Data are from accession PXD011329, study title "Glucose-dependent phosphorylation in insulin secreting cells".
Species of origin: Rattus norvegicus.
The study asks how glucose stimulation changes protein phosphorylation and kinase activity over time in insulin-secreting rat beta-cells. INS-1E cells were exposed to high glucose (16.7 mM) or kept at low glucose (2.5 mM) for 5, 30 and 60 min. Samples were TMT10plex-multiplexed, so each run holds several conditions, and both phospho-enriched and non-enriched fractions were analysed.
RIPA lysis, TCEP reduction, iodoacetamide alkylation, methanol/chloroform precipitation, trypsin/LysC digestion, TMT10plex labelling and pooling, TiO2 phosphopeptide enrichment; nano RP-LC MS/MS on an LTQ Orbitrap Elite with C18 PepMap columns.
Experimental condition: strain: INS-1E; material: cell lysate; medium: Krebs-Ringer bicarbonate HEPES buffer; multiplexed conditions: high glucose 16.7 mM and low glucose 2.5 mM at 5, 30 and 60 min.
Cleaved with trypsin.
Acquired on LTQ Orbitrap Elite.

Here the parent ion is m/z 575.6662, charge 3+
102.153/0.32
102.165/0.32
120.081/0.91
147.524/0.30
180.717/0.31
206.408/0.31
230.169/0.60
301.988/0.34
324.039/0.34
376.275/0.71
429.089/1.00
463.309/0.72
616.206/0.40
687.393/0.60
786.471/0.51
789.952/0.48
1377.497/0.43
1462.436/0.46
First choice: (+229.16)-SLQEVLSEFSK(+229.16) (prob. 0.90)
Mods: a TMT 6/10/11-plex tag on the N-terminus and a TMT 6/10/11-plex tag on K11
Elemental formula: C72[13C]8H131N15[15N]2O24
Theoretical neutral mass: 1723.9762 Da
Precursor error: +0.3 ppm
Intensity explained: 45%
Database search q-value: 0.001
Interpreted peaks: y1 376.275 | y2 463.309 | b4 687.393 | b5 786.471 | Imm-F 120.081 | whole tag 230.169